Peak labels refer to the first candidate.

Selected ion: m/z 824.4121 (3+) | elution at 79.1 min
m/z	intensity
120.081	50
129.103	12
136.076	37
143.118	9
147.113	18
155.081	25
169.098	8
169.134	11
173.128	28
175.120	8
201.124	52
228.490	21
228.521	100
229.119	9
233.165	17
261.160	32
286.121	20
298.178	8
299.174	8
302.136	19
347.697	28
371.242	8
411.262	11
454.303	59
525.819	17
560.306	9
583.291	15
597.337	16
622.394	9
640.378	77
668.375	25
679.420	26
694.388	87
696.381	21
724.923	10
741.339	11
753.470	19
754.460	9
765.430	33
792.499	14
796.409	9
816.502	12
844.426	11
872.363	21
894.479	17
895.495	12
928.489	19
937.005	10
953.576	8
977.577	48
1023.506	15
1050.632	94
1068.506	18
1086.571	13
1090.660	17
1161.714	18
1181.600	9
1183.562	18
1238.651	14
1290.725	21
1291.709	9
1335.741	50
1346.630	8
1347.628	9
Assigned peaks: 120.081 = Imm-F, 136.076 = Imm-Y, 143.118 = a1, 175.120 = y1, 299.174 = y5²⁺, 347.697 = y6²⁺, 371.242 = y3, 597.337 = y5, 694.388 = y6, 741.339 = b6, 765.430 = y7, 872.363 = b7, 928.489 = y8, 1068.506 = b9, 1086.571 = y10, 1181.600 = b10
Top hit: [Carbamidomethyl]-LNDGHFMPVLGFGTYAPPEVPR, very low, 35%; else LNDGH[Carbamidomethyl]FMPVLGFGTYAPPEVPR, very low, 20%; else LND[Carbamidomethyl]GHFMPVLGFGTYAPPEVPR, very low, 15%
The site of the modification is ambiguous.
Observed mass: 2470.214 Da

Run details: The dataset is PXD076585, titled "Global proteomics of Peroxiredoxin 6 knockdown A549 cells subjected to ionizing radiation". organism=Homo sapiens. The sample: strain: A549; material: cells. Protease: trypsin. For these measurements the instrument was Orbitrap Exploris 480 and fragmentation was done by HCD.